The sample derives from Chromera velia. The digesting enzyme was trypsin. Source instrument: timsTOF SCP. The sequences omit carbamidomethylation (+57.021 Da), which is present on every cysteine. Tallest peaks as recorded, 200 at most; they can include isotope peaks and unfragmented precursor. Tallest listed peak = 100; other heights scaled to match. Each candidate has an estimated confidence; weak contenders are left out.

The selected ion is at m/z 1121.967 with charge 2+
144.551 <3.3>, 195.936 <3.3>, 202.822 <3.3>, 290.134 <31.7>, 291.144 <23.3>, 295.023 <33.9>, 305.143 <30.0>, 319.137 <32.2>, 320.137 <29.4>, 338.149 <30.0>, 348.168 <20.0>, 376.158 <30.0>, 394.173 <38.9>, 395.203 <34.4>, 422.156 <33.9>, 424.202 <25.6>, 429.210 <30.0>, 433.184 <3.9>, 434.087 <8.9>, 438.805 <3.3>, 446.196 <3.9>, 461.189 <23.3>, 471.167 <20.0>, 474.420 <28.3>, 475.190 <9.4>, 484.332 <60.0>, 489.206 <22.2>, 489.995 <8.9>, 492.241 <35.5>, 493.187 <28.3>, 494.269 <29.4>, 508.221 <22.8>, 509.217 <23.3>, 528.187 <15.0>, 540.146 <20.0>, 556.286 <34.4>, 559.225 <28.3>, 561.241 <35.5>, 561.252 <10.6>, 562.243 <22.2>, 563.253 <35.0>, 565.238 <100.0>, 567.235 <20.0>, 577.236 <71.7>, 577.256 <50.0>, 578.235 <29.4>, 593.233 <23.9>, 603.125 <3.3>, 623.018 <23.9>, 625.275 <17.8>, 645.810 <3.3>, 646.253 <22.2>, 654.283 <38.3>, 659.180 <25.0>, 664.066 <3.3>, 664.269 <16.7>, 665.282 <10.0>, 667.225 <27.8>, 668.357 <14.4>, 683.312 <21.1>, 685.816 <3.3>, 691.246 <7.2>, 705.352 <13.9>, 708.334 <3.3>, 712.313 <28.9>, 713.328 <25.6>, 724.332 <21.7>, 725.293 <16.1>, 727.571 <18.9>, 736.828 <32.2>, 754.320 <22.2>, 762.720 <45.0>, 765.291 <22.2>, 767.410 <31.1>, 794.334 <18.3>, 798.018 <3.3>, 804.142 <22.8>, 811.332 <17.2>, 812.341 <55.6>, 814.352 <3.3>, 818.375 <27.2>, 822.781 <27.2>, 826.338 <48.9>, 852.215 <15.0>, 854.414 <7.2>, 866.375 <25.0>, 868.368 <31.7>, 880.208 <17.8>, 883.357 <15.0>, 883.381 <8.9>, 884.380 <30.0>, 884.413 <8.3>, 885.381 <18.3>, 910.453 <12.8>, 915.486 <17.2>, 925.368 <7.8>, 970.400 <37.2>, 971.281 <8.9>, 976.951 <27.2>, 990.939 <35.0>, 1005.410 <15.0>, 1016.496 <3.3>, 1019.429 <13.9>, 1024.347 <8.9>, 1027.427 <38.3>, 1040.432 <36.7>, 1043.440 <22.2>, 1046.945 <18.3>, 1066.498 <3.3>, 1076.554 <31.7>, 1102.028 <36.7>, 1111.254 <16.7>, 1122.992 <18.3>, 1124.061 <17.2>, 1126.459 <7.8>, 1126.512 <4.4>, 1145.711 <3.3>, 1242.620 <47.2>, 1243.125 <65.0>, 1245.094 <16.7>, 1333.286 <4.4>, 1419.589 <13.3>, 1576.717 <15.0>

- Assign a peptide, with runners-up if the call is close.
  GGGFGGGSSFGGGSGFSGGGFGGGGFGGG 99%

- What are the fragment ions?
  394.17 (y5) | 508.22 (y7) | 565.24 (y8) | 712.31 (y9) | 826.34 (y11) | 883.38 (y12) | 970.40 (y13) | 319.14 (b4) | 376.16 (b5) | 433.18 (b6) | 577.24 (b8) | 664.27 (b9) | 811.33 (b10) | 868.37 (b11) | 925.37 (b12) | 1126.46 (b15) | 559.23 (b8-H2O) | 646.25 (b9-H2O) | 291.14 (a4) | 348.17 (a5) | 578.24 (b8 13C)

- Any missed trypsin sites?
  Zero missed sites.

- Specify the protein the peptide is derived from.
  Keratin, type II cytoskeletal 2 epidermal (KRT2, P35908, Homo sapiens), residues 93 to 121.

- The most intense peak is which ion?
  The ion y8 gives the peak at m/z 565.238; it corresponds to the last 8 residues (GGGGFGGG), charge 1+.

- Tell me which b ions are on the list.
  b4, b5, b6, b8, b9, b10, b11, b12 and b15.